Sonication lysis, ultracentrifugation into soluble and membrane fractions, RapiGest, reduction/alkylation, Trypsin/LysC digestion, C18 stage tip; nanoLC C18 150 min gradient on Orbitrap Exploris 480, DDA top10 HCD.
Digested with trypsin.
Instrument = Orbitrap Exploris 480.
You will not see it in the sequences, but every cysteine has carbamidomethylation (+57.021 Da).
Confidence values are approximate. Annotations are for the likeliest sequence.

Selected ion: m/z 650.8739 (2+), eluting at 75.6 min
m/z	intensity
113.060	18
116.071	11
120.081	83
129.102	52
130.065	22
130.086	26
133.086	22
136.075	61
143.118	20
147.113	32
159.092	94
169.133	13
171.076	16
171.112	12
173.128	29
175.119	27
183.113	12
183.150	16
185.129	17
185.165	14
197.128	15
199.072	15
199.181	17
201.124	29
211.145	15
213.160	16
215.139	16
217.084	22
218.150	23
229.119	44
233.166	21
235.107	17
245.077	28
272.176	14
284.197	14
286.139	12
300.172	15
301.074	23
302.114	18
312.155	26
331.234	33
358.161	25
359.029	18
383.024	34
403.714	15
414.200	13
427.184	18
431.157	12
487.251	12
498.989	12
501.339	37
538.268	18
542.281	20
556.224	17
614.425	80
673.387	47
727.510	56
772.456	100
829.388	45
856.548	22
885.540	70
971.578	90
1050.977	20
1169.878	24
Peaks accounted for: y1 +K = 147.113, y2 +A = 218.150, y3 +L = 331.234, y5 +AV = 501.339, y6 +I = 614.425, y7 +L = 727.510, y8 +E = 856.548, y9 +D = 971.578, b2 +ES = 217.084, y1-H2O = 129.102, y1-NH3 = 130.086, y2-NH3 = 201.124, b2-H2O = 199.072, b3-H2O = 312.155, b4-H2O = 427.184, b5-H2O = 556.224, int(IAV) = 284.197, int(IDE) = 358.161
Ranking:
1) ESIDELIAVLAK - very strong, 99%
Modifications: none
Formula: C58H101N13O20
Explained intensity: 34%
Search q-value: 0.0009
Neutral mass: 1299.733 Da
Order not fixed by the main ion series: E1-S2, A8-V9